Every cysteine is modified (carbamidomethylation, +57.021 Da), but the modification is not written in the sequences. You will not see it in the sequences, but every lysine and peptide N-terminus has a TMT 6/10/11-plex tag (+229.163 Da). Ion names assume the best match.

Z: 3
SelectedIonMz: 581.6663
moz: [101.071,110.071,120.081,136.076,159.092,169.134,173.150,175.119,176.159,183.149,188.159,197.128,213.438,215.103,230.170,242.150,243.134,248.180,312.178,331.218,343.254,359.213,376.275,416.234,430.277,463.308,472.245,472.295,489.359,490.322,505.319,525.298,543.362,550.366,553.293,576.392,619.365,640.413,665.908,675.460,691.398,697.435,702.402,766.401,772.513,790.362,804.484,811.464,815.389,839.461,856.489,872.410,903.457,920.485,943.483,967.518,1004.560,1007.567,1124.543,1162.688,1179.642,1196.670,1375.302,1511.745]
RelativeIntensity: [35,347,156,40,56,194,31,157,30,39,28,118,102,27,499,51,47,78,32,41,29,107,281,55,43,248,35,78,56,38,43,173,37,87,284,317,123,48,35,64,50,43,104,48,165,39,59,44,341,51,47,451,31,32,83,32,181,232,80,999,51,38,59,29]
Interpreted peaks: y1+ (376.28); y2+ (463.31); y3+ (576.39); y4+ (675.46); y5+ (772.51); b1+ (359.21); b2+ (416.23); b3+ (553.29); b5+ (815.39); b6+ (872.41); a1+ (331.22); a3+ (525.30); immonium H (110.07); immonium F (120.08); tag ion (230.17)
Proposed peptides:
* EGHFDGVPVISK (firm, 99%)
Mods: only the fixed ones | Molecular formula: C74[13C]8H129N17[15N]2O22 | Precursor error: +0.1 ppm | Share of listed intensity explained: 47% | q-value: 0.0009 | From protein: Inter-alpha-trypsin inhibitor heavy chain H2 (ITIH2, P19823) | Location: 231-242 | Neutral mass: 1741.977 Da | Peptide ends: one end was not made by the enzyme | Order not fixed by the main ion series: F4-D5

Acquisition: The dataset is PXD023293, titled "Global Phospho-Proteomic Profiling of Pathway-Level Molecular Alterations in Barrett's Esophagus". Sampled organism(s): Homo sapiens. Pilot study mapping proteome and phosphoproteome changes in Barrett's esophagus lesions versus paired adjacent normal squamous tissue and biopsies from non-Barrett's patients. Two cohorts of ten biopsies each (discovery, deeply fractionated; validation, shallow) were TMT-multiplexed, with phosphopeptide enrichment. Conditions of this sample: material: esophageal biopsy; multiplexed: Barrett's esophagus, paired adjacent normal and non-Barrett's control biopsies. The digestion used trypsin. MS instrument: Q Exactive HF-X. Note that fragments of known charge are reported as if singly charged.